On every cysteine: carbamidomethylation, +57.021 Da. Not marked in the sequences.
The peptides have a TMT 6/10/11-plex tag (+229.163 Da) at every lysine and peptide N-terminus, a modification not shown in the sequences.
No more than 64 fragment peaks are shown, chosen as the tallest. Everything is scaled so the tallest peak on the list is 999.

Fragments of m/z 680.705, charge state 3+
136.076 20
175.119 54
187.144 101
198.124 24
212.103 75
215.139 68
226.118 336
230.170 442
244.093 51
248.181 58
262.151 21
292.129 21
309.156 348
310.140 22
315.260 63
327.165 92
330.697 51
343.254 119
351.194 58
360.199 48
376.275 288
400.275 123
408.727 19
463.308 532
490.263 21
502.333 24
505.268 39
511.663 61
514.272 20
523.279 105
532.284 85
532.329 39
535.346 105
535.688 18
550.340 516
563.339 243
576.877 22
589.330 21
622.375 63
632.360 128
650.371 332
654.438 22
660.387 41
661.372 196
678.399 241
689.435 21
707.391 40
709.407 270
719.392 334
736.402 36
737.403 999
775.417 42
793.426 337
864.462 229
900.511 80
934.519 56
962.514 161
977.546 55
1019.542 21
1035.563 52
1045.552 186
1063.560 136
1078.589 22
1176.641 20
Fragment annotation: y1 376.275 | y2 463.308 | y3 550.340 | y4 678.399 | y5 793.426 | y6 864.462 | y7 977.546 | y8 1078.589 | b1 343.254 | b2 400.275 | b3 563.339 | b4 650.371 | b5 737.403 | b7 962.514 | b8 1063.560 | b9 1176.641 | y3-H2O 532.329 | y4-H2O 660.387 | y4-NH3 661.372 | y4-H2O^2+ 330.697 | y5-H2O 775.417 | b4-H2O 632.360 | b5-H2O 719.392 | b8-H2O 1045.552 | a1 315.260 | a3 535.346 | a4 622.375 | a5 709.407 | a7 934.519 | a8 1035.563 | int TL-CO 187.144 | int PQ-CO 198.124 | int TL 215.139 | int PQ 226.118 | int DQ 244.093 | int PQT-H2O 309.156 | int PQT 327.165 | immonium Y 136.076 | tag ion 230.170
Ranking:
1. IGYSSPQTLADQSSK (0.99)
Mods: only the fixed ones; Formula: C83[13C]8H148N20[15N]2O30; Matched intensity: 88%; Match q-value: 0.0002; Protein match: Fatty acid CoA ligase Acsl3 (ACSL3, O95573); Residues: 349-363; Measured neutral mass: 2039.093 Da; Order taken from the database: P6-Q7

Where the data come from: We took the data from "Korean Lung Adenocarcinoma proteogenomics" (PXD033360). Sampled organism(s): Homo sapiens. Experimental condition: material: lung tissue; clinical group: never-smoker lung adenocarcinoma without EGFR or ALK alteration; extract: tryptic peptides, high-pH reversed-phase fraction, global proteome; fraction: 1. For digestion, trypsin was used. The fragmentation method was HCD, and the measurements were made on Q Exactive.